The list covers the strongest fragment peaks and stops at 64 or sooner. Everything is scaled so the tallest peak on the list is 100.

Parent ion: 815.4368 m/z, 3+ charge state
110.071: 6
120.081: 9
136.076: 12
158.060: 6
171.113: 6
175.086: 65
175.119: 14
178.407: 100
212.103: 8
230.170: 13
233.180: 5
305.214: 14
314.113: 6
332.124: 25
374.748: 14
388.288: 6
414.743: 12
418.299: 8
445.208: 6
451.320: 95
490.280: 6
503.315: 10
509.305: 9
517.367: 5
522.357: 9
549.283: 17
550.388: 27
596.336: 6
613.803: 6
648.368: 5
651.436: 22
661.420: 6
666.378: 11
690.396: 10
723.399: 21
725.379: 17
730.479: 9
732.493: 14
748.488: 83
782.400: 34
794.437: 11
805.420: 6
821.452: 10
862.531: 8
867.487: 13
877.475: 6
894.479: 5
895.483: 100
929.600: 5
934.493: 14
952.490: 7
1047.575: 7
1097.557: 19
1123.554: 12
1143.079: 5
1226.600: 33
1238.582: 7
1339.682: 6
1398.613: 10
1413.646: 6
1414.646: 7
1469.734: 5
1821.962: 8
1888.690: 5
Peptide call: [TMTpro]-GFSEGLW[Oxidation]EIENNPTVK[TMTpro] 0.90
Chemical formula: C98[13C]14H172N22[15N]4O34 | Calculated monoisotopic mass: 2443.2880 Da | Bond coverage: 13 of 15 | Organism: Homo sapiens | Neutral mass: 2443.289 Da | Order not shown by the fragments: G1-F2, E10-N11
Labelled peaks:
ion	m/z
b(6)+	895.483
y(1)+	451.320
y(4)+	748.488
b(5)+	782.400
b(8)+	1226.600
y(2)+	550.388
int. W[Oxidation]E	332.124
y(3)+	651.436
b(7)+	1097.557
b(4)+	725.379
y(4)++	374.748
tag ion	305.214
a(6)+	867.487
b(2)+	509.305
y(4)-H2O+	730.479
immonium F	120.081
int. NP	212.103
y(5)+	862.531
b(3)+	596.336
b(9)+	1339.682
int. GL	171.113
int. LW[Oxidation]E	445.208
b(6)-H2O+	877.475
int. W[Oxidation]E-H2O	314.113

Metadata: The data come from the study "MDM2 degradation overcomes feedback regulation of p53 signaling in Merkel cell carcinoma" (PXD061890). Taxonomy: Homo sapiens. Digestion: trypsin. The spectra come from Orbitrap Fusion Lumos, and fragmentation was by HCD.